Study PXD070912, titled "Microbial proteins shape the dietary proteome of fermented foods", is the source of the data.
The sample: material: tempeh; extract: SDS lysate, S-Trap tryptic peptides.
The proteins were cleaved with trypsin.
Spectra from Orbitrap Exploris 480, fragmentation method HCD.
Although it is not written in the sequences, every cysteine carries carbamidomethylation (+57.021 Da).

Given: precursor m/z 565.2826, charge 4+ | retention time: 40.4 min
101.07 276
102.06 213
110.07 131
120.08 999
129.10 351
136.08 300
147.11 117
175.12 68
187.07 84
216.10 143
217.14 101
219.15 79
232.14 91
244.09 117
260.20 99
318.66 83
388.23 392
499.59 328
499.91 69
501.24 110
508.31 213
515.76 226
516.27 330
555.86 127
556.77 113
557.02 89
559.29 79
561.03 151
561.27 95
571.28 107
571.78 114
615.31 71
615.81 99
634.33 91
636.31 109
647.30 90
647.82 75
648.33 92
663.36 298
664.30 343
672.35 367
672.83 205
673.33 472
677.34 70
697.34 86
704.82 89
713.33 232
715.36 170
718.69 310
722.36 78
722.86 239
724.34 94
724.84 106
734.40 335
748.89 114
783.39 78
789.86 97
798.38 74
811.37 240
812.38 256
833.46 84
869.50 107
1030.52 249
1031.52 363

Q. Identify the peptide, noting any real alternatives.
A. NENYREPEKQHVAFQGVGR
How sure: very strong

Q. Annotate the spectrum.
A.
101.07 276 Q immonium
102.06 213 E immonium
110.07 131 H immonium
120.08 999 F immonium
129.10 351 ?
136.08 300 Y immonium
147.11 117 ?
175.12 68 y1
187.07 84 ?
216.10 143 a2
217.14 101 ?
219.15 79 ?
232.14 91 y2
244.09 117 b2
260.20 99 ?
318.66 83 ?
388.23 392 y4
499.59 328 ?
499.91 69 ?
501.24 110 ?
508.31 213 ?
515.76 226 ?
516.27 330 ?
555.86 127 ?
556.77 113 ?
557.02 89 ?
559.29 79 ?
561.03 151 parent-NH3 4+
561.27 95 parent-NH3 4+ isotope
571.28 107 ?
571.78 114 ?
615.31 71 ?
615.81 99 ?
634.33 91 y16 3+
636.31 109 ?
647.30 90 ?
647.82 75 ?
648.33 92 ?
663.36 298 y6
664.30 343 ?
672.35 367 y17 3+
672.83 205 ?
673.33 472 ?
677.34 70 ?
697.34 86 ?
704.82 89 b11-NH3 2+
713.33 232 b11 2+
715.36 170 y18 3+
718.69 310 ?
722.36 78 ?
722.86 239 ?
724.34 94 ?
724.84 106 ?
734.40 335 y7
748.89 114 ?
783.39 78 ?
789.86 97 b13-NH3 2+
798.38 74 b13 2+
811.37 240 ?
812.38 256 ?
833.46 84 y8
869.50 107 ?
1030.52 249 ?
1031.52 363 ?
Apparently also in the isolation window: QRESYFVDAQPQQKEEGSK, charge 4, m/z 564.27; its peaks: y1 147.11, b4 501.24, b5 664.30, b6 811.37, y9 1030.52